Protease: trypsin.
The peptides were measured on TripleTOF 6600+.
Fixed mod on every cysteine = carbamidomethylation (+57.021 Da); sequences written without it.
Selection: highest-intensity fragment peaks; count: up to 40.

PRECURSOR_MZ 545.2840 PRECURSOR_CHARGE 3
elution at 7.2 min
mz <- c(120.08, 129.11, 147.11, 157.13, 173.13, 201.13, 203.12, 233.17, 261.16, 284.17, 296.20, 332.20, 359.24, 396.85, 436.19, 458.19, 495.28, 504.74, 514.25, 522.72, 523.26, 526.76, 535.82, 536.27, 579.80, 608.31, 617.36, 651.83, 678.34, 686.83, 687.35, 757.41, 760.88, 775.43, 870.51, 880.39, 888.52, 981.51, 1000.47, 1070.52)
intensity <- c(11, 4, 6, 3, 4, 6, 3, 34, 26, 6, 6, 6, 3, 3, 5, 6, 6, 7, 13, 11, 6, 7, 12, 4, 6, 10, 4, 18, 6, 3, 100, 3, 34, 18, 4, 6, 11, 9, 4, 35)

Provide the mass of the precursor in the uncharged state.
1632.830 Da, found by subtracting 1.00728 from the m/z and multiplying the difference by 3.

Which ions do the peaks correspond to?
147.11 -> y1 +K, 284.17 -> y2 +H, 579.80 -> y10²⁺, 608.31 -> y11²⁺ +G, 651.83 -> y12²⁺ +S, 687.35 -> y13²⁺ +A, 760.88 -> y14²⁺ +F, 261.16 -> b2 +LF, 332.20 -> b3 +A, 678.34 -> y13-H2O²⁺, 233.17 -> a2, 120.08 -> immonium F

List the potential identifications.
LFASGSTTCSKPIHK
Estimated probability: 0.99

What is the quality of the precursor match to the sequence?
The computed m/z is 545.2837; the error is therefore +0.5 ppm.

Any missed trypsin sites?
None were missed.

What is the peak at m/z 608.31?
Ion y11²⁺ is the peak at m/z 608.31: the last 11 residues (GSTTCSKPIHK), charge 2+.